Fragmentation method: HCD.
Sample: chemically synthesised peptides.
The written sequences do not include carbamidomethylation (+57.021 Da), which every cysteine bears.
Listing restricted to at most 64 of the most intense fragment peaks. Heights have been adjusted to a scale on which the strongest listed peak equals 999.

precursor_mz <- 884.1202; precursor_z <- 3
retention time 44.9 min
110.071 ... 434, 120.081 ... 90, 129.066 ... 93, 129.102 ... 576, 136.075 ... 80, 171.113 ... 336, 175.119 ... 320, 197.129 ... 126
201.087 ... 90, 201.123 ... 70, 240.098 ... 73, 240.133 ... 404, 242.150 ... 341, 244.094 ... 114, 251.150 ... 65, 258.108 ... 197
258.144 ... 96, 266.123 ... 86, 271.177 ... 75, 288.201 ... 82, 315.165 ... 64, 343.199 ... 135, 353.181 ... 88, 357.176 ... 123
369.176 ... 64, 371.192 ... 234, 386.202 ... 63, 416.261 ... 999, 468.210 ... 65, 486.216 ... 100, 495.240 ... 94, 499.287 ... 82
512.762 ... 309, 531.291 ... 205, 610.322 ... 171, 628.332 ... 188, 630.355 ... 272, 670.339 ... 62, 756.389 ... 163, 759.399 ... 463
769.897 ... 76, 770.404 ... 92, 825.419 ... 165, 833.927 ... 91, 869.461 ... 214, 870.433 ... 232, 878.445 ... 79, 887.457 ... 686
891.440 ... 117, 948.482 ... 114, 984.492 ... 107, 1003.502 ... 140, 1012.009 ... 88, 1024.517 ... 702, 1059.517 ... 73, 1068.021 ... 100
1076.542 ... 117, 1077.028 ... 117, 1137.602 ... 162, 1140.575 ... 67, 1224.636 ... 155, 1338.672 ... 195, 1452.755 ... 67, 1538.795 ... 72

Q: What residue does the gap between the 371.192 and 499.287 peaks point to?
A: Between the peaks lies a gap of 128.095, matching lysine (K), for which the residue mass is 128.095.

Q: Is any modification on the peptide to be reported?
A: None to report.

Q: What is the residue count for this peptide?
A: Residue count: 24.

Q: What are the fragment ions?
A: 175.119 y(1) +R, 288.201 y(2) +L, 416.261 y(4) +GA, 531.291 y(5) +D, 630.355 y(6) +V, 759.399 y(7) +E, 887.457 y(8) +Q, 1024.517 y(9) +H, 512.762 y(9)^2+, 1137.602 y(10) +L, 1224.636 y(11) +S, 1338.672 y(12) +N, 1538.795 y(14) +SL, 769.897 y(14)^2+, 833.927 y(15)^2+ +Q, 891.440 y(16)^2+ +D, 1012.009 y(18)^2+ +QL, 1076.542 y(19)^2+ +E, 1140.575 y(20)^2+ +K, 171.113 b(2) +LG, 242.150 b(3) +A, 371.192 b(4) +E, 499.287 b(5) +K, 628.332 b(6) +E, 756.389 b(7) +Q, 984.492 b(9) +LD, 271.177 y(2)-17, 870.433 y(8)-17, 825.419 y(15)-17^2+, 1003.502 y(18)-17^2+, 1068.021 y(19)-17^2+, 353.181 b(4)-18, 610.322 b(6)-18, 343.199 a(4), 878.445 precursor-17^3+, 129.066 internal GA, 201.087 internal AE, 201.123 internal SL, 240.098 internal EQ-18, 240.133 internal EK-18, 244.094 internal DQ, 251.150 internal LH, 258.108 internal EQ, 258.144 internal EK, 266.123 internal HQ, 315.165 internal SLN, 357.176 internal QLD, 386.202 internal KEQ, 486.216 internal EQLD, 110.071 immonium H, 770.404 y(14)^2+ M+1

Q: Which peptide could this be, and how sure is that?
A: LGAEKEQLDQSLNSLHQEVDGALR (high, 99%)

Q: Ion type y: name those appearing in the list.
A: y1, y2, y4, y5, y6, y7, y8, y9, y10, y11, y12, y14, y15, y16, y18, y19 and y20.

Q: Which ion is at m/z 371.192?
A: Identity of m/z 371.192: b(4) - the first 4 residues (LGAE), charge 1+.

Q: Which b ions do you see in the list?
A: b2, b3, b4, b5, b6, b7 and b9.

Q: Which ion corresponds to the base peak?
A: Assignment for m/z 416.261: y(4), i.e. the last 4 residues (GALR), charge 1+.